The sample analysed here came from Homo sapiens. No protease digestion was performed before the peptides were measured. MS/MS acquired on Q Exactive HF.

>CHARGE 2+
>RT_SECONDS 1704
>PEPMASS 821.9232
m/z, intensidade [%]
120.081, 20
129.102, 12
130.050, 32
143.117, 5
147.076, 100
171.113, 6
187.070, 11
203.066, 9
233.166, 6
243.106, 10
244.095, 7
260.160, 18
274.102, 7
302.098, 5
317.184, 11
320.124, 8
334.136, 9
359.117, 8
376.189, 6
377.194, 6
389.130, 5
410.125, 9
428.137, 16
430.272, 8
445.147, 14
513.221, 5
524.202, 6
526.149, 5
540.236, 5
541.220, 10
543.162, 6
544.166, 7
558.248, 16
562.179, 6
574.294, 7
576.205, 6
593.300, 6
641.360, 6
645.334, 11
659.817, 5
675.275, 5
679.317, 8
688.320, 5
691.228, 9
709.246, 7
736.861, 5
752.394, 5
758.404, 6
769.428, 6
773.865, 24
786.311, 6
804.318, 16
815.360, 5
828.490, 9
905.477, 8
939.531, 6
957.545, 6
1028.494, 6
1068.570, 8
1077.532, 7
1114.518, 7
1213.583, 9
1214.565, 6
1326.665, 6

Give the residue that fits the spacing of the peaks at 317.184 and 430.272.
With a residue mass of 113.084, leucine or isoleucine (L/I) matches the gap of 113.088.

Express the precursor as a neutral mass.
The calculation (m/z − 1.00728) × 2 returns 1641.832 Da.

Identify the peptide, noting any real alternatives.
SDNQLQEGKNVIGLQ
Conf.: firm, 99%
Other candidates: -

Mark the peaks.
130.050  y1-NH3
143.117  internal-IG-CO
147.076  y1
171.113  internal-IG
187.070  internal-EG
203.066  b2
243.106  internal-NQ
260.160  y2
317.184  y3
428.137  b4-NH3
430.272  y4
540.236  b5-H2O
541.220  b5-NH3
558.248  b5
815.360  b7
828.490  y8
939.531  y9-H2O
957.545  y9
1068.570  y10-NH3
1114.518  b10
1213.583  b11
1326.665  b12

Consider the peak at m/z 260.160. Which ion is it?
mz=260.160; ion=y2; description=the last 2 residues (LQ), charge 1+

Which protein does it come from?
Transgelin-2 (TAGLN2, P37802), residues 163 to 177.